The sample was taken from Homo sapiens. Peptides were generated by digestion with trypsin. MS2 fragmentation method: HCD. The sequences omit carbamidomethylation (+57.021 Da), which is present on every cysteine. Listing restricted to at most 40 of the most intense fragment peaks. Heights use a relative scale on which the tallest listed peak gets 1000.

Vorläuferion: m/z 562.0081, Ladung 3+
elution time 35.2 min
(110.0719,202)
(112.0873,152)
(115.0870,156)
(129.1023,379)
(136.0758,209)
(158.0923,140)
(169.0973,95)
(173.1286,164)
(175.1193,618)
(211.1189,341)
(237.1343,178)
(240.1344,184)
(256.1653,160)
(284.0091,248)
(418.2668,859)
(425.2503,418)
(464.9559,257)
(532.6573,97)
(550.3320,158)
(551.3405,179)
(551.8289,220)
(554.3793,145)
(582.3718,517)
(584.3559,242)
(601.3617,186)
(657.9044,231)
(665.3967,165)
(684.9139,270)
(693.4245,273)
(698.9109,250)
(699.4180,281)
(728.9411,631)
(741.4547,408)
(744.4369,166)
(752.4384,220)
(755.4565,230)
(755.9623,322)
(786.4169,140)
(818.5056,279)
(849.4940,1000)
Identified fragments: y1+ +R = 175.1193 | y6+ = 584.3559 | y8+ +PA = 752.4384 | y9+ +P = 849.4940 | y9++ = 425.2503 | y11++ +PR = 551.8289 | y12++ +V = 601.3617 | y13++ +L = 657.9044 | y14++ +A = 693.4245 | y15++ +A = 728.9411 | b6+ = 582.3718 | b8++ +PR = 418.2668 | b15++ = 698.9109 | b16++ +L = 755.4565 | y1-NH3+ = 158.0923 | y14-NH3++ = 684.9139 | b2-NH3+ = 211.1189 | b8-NH3+ = 818.5056 | a6+ = 554.3793 | int PA = 169.0973 | int APA = 240.1344 | int AAL = 256.1653 | imm. R-NH3 = 112.0873 | b15++ isotope = 699.4180 | b16++ isotope = 755.9623
Interpretation: ARAALVPRPPAPAGALR
Match confidence: near certain, 99%
Mods: none; Formula: C75H130N26O18; Explained intensity: 73%; Backbone bonds with an ion: 10 of 16; Protein match: Voltage-gated potassium channel subunit beta-3 (KCNAB3, O43448); Measured neutral mass: 1683.002 Da; Stretches of unproven order: A1-R2, P7-R8, P10-A11, P12-A15